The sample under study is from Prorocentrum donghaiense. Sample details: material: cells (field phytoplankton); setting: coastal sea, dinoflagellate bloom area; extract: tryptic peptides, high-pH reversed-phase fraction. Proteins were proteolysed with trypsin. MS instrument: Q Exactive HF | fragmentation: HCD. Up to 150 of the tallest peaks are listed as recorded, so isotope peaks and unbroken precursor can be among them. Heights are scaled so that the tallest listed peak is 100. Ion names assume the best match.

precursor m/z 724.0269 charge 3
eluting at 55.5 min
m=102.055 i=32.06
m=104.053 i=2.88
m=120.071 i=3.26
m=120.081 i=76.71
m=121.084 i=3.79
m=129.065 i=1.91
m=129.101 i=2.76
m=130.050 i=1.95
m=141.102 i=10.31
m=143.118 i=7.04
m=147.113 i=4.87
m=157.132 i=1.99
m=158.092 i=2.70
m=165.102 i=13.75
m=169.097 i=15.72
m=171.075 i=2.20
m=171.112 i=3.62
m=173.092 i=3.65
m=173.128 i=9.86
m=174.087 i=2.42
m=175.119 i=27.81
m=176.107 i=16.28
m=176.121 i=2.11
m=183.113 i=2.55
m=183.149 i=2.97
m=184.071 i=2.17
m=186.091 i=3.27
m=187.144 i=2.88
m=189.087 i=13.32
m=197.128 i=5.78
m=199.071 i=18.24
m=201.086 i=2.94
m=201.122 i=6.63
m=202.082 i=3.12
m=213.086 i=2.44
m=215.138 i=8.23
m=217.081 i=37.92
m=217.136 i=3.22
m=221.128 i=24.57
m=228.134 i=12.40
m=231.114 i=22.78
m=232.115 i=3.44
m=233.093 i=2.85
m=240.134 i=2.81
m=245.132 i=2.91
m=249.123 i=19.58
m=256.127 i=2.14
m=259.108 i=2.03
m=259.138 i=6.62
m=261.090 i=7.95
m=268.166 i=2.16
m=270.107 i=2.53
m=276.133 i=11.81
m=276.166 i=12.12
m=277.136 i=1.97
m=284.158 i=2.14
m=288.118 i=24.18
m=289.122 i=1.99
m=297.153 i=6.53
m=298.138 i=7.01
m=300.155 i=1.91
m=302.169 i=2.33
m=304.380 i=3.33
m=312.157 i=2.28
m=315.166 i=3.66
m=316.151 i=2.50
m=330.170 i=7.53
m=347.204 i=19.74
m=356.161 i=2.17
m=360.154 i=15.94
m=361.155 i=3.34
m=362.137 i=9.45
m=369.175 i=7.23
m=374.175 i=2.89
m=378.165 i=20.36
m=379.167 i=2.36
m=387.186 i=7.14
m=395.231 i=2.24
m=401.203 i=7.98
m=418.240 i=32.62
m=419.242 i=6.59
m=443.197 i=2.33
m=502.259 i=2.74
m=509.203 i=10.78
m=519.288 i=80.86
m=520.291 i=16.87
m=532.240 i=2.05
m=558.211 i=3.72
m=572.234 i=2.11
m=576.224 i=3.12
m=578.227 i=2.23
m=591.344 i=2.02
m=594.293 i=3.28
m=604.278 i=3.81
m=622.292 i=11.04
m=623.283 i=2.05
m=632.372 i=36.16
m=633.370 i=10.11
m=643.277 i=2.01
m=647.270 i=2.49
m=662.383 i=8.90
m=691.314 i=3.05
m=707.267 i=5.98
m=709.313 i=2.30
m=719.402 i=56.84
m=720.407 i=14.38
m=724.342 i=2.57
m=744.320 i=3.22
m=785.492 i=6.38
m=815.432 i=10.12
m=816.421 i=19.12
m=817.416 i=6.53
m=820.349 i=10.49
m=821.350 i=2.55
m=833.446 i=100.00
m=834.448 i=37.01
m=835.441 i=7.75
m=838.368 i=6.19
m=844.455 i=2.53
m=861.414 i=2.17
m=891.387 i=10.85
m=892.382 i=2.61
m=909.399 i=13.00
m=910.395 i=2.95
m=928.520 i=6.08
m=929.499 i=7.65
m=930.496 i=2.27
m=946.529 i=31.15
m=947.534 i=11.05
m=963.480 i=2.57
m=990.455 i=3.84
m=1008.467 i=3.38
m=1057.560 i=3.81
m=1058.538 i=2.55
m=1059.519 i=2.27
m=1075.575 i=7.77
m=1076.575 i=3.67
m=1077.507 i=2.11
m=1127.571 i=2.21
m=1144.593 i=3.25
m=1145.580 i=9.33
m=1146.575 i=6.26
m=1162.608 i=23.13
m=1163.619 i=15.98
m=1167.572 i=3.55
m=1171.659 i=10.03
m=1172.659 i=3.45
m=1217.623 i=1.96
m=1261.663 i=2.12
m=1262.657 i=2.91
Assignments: 102.06 (immonium E), 104.05 (immonium M), 120.08 (immonium F), 121.08 (immonium F 13C), 143.12 (int. AV-CO), 158.09 (y1-NH3), 165.10 (y3-H2O^2+), 171.11 (int. AV), 173.09 (int. TA), 173.13 (int. LS-CO), 174.09 (int. NS-CO), 175.12 (y1), 176.12 (y1 13C), 183.11 (int. LS-H2O), 184.07 (int. NS-H2O), 187.14 (int. LT-CO), 189.09 (int. SE-CO), 197.13 (int. LT-H2O), 199.07 (int. SE-H2O), 201.09 (int. EA), 201.12 (int. LS), 202.08 (int. NS), 215.14 (int. LT), 217.08 (int. SE), 217.14 (int. ML-CO), 221.13 (a2), 228.13 (int. IN), 231.11 (b2-H2O), 232.12 (b2-H2O 13C), 233.09 (int. EM-CO), 245.13 (int. ML), 249.12 (b2), 259.14 (y2-NH3), 261.09 (int. EM), 270.11 (int. SEA-H2O), 276.17 (y2), 284.16 (int. SLT-H2O), 288.12 (int. SEA), 289.12 (int. SEA 13C), 297.15 (int. INS-H2O), 298.14 (int. VSE-H2O), 300.16 (int. EAV), 302.17 (int. SLT), 315.17 (int. INS), 316.15 (int. VSE), 347.20 (y3), 356.16 (int. EML-H2O), 360.15 (b3-H2O), 361.16 (b3-H2O 13C), 362.14 (int. TEM), 374.18 (int. EML), 378.17 (b3), 379.17 (b3 13C), 387.19 (int. SEAV), 401.20 (int. LSEA), 418.24 (y4), 419.24 (y4 13C), 502.26 (y5-NH3), 509.20 (b4), 519.29 (y5), 520.29 (y5 13C), 594.29 (a5), 604.28 (b5-H2O), 622.29 (b5), 632.37 (y6), 633.37 (y6 13C), 691.31 (b6-H2O), 719.40 (y7), 720.41 (y7 13C), 815.43 (y8-H2O), 816.42 (y8-NH3), 820.35 (b7-H2O), 821.35 (b7-H2O 13C), 833.45 (y8), 834.45 (y8 13C), 838.37 (b7), 891.39 (b8-H2O), 909.40 (b8), 910.40 (b8 13C), 928.52 (y9-H2O), 929.50 (y9-NH3), 930.50 (y9-NH3 13C), 946.53 (y9), 947.53 (y9 13C), 990.46 (b9-H2O), 1008.47 (b9), 1057.56 (y10-H2O), 1058.54 (y10-NH3), 1075.58 (y10), 1076.58 (y10 13C), 1144.59 (y11-H2O), 1145.58 (y11-NH3), 1146.58 (y11-NH3 13C), 1162.61 (y11), 1163.62 (y11 13C), 1261.66 (y12), 1262.66 (y12 13C)
Candidates, best first:
- FTEMLSEAVSEINSLTAATR, firm
Monoisotopic mass: 2169.0623 Da | Mass error: -1.6 ppm | Intensity explained: 85% | Backbone bonds with an ion: 17 of 19 | Source protein: VWFA domain-containing protein (PCOR1329_LOCUS18224, A0ABN9R8C2) | Order not shown by the fragments: F1-T2, S6-E7